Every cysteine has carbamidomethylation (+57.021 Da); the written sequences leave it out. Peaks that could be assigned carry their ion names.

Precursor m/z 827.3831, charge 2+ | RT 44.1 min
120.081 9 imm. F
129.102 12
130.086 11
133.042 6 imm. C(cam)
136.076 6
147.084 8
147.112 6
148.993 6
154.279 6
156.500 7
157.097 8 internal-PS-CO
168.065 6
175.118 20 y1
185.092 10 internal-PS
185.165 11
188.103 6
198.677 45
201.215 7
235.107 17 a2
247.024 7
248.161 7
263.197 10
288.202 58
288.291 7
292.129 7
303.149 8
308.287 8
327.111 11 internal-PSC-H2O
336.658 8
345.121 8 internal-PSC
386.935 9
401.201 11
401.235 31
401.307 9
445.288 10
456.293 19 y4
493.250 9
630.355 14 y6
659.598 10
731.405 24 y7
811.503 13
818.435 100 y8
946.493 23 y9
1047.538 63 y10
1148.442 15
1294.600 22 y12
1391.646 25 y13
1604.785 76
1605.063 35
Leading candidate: DFPSCTQSTSSPLAR
Estimated probability: 0.99
Modified residues: only the fixed ones
Theoretical neutral mass: 1652.7464 Da
Bond coverage: 9 of 14
Measured neutral mass: 1652.752 Da

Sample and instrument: Sample: Schistosoma mansoni. Sample details: material: esophageal fragment of adult worm; time: adult, 45 days after mouse infection. The proteins had been digested by trypsin. Instrument: Q Exactive HF.